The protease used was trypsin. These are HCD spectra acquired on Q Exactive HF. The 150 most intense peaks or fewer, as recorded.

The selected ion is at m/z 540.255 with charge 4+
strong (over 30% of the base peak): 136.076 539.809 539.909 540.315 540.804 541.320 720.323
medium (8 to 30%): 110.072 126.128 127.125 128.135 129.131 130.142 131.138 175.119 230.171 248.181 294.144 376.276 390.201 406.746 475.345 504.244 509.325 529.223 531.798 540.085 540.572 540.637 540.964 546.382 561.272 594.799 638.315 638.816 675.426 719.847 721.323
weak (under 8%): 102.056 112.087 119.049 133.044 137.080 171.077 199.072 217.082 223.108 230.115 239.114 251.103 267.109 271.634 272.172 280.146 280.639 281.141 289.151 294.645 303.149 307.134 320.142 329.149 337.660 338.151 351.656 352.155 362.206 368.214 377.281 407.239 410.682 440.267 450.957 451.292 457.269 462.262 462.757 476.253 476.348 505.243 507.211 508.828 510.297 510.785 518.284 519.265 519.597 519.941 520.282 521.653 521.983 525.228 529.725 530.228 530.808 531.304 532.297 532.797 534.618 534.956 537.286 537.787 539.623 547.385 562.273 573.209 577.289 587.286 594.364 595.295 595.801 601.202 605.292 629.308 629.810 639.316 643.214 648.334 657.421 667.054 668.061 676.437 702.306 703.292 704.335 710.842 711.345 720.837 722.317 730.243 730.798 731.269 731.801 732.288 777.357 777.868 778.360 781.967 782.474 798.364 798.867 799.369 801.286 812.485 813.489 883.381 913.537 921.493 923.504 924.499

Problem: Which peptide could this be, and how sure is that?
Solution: (+229.16)-C(+57.02)NTDYSDC(+57.02)THEAVK(+229.16) [0.99]

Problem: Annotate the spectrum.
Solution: imm E at 102.056, imm H at 110.072, reporter ion at 126.128, reporter ion at 127.125, reporter ion at 128.135, reporter ion at 129.131, reporter ion at 130.142, reporter ion at 131.138, imm C(cam) at 133.044, imm Y at 136.076, imm Y iso1 at 137.080, internal TD-18 at 199.072, internal TD at 217.082, internal YS-28 at 223.108, intact tag at 230.171, internal TH at 239.114, internal YS at 251.103, internal HE at 267.109, a1 at 362.206, y1 at 376.276, y1 iso1 at 377.281, b1 at 390.201, y5^2+ at 406.746, y6^2+ at 457.269, y2 at 475.345, a2 at 476.253, y2 iso1 at 476.348, b2 at 504.244, b2 iso1 at 505.243, y7^2+ at 537.286, y7^2+ iso1 at 537.787, y3 at 546.382, y3 iso1 at 547.385, b3-18 at 587.286, y8^2+ at 594.799, y8^2+ iso1 at 595.295, y8^2+ iso2 at 595.801, b3 at 605.292, y9-18^2+ at 629.308, y9-18^2+ iso1 at 629.810, y9^2+ at 638.315, y9^2+ iso1 at 638.816, y9^2+ iso2 at 639.316, y4-18 at 657.421, y4 at 675.426, b4-18 at 702.306, b4-17 at 703.292, y10-18^2+ at 710.842, y10-18^2+ iso1 at 711.345, y10^2+ at 719.847, b4 at 720.323, b4 iso1 at 721.323, y11^2+ at 777.357, y5 at 812.485, y5 iso1 at 813.489, b5 at 883.381, y6 at 913.537